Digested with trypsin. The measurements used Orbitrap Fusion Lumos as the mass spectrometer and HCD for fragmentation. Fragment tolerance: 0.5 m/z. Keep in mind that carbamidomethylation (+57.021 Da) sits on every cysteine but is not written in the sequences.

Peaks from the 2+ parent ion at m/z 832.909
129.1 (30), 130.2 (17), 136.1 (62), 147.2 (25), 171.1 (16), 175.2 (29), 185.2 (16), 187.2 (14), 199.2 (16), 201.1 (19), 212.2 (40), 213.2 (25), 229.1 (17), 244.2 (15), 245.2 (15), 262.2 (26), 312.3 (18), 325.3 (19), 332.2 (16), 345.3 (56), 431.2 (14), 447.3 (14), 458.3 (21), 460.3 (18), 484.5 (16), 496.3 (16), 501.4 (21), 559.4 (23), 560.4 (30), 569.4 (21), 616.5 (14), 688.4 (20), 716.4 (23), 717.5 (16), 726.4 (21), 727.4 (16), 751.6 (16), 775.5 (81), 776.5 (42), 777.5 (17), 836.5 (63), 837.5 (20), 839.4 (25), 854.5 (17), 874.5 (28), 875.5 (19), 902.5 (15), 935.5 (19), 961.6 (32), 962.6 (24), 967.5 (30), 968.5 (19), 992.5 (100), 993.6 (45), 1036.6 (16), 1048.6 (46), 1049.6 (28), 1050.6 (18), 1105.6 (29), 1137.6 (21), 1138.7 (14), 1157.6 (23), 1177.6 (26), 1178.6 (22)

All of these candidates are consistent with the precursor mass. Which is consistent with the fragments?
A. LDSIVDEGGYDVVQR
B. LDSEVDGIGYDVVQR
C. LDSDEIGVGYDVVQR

Option C. The matched b and y ions number 10 for A, 8 for B and 13 for C.

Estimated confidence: 0.99
Peak assignments:
- immonium Y, 136.1
- y1, 175.2
- a2, 201.1
- b2, 229.1
- b4, 431.2
- y4, 501.4
- b5, 560.4
- y5, 616.5
- y7, 836.5
- y7 isotope, 837.5
- y8, 935.5
- y9, 992.5
- y9 isotope, 993.6
- y10, 1105.6